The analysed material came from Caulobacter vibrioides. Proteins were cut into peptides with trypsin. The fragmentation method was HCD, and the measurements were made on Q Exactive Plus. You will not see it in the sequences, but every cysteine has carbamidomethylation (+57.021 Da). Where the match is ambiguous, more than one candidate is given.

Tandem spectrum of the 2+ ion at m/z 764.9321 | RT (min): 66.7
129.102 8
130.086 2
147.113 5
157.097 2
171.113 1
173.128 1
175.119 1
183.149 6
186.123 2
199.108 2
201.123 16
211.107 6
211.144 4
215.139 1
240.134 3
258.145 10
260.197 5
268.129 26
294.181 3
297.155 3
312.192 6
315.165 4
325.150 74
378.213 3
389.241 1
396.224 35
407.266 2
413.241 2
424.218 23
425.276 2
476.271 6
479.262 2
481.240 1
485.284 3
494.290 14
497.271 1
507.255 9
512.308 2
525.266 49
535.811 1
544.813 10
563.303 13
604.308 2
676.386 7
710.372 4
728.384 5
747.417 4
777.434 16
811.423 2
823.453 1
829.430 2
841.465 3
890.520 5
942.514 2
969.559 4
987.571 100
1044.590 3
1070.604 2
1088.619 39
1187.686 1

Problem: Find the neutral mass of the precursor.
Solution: Subtract 1.00728 from the m/z and multiply the result by 2: 1527.850 Da.

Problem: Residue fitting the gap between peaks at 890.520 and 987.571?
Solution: The residue mass of proline (P) is 97.053, which matches the gap of 97.051.

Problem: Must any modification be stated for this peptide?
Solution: The answer is no.

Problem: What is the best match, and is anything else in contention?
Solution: LNGGVTPLTLSSELK
Assignment confidence: firm
Next best: none close

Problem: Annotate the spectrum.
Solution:
y1 147.113
y2 260.197
y3 389.241
y4 476.271
y5 563.303
y6 676.386
y7 777.434
y8 890.520
y9 987.571
y9^2 494.290
y10 1088.619
y10^2 544.813
y11 1187.686
y1-18 129.102
y1-17 130.086
y9-18 969.559
y9-18^2 485.284
y10-18 1070.604
y10-18^2 535.811
b2-17 211.107
b3-17 268.129
b4-17 325.150
b5-17 424.218
b6-17 525.266
internal GV 157.097
internal TP-28 171.113
internal VT-28 173.128
internal PL-28 183.149
internal TP 199.108
internal VT 201.123
internal PL 211.144
internal LT 215.139
internal GVT-18 240.134
internal GVT 258.145
internal TPL-18 294.181
internal TPL 312.192
internal GGVT 315.165
internal TPLT 413.241
internal PLTL 425.276
internal PLTLS 512.308

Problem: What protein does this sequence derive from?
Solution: Soluble lytic murein transglycosylase SdpA (sdpA, A0A0H3C7P1), residues 665 to 679.

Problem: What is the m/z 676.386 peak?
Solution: At m/z 676.386: y6, corresponding to the last 6 residues (LSSELK), charge 1+.

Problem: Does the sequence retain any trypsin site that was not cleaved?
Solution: None.

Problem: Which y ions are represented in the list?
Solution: y1, y2, y3, y4, y5, y6, y7, y8, y9, y10 and y11.